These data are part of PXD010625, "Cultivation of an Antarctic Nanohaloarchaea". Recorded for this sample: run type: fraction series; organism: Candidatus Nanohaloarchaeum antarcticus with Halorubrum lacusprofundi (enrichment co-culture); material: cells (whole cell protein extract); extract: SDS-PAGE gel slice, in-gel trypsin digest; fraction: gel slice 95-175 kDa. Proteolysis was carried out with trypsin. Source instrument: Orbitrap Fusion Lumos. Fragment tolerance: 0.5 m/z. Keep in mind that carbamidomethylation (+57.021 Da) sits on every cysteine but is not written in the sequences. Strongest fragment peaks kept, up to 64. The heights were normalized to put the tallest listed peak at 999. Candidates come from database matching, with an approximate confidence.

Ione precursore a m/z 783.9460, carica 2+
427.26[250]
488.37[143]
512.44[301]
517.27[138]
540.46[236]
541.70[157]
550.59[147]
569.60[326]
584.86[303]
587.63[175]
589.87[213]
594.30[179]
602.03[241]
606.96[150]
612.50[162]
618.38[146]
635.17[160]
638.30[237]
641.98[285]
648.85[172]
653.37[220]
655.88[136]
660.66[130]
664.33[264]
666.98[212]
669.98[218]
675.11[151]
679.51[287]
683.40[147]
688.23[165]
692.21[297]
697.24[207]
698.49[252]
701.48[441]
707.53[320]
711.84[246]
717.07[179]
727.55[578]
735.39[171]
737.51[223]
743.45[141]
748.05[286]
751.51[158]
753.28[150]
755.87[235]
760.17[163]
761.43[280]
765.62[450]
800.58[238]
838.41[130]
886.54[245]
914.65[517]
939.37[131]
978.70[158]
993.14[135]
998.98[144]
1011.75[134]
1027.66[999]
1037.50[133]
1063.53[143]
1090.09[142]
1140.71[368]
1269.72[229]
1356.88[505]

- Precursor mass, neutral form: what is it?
  The m/z less the proton mass (1.00728), all multiplied by 2, is 1565.877 Da.

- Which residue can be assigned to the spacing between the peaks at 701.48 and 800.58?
  The step is 99.10; valine (V) has residue mass 99.07 and matches it.

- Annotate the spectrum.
  488.37: y_4
701.48: y_6
800.58: y_7
914.65: y_8
1027.66: y_9
1140.71: y_10
1269.72: y_11
1356.88: y_12
727.55: y_13(2+)
427.26: b_4
540.46: b_5
653.37: b_6
512.44: a_5

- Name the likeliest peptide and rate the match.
  LPSEILNVVNAEIR
Est. probability: 99%

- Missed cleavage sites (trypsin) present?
  None.

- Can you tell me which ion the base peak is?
  m/z 1027.66: y_9, the last 9 residues (LNVVNAEIR), charge 1+.

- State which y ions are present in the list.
  y4, y6, y7, y8, y9, y10, y11, y12 and y13.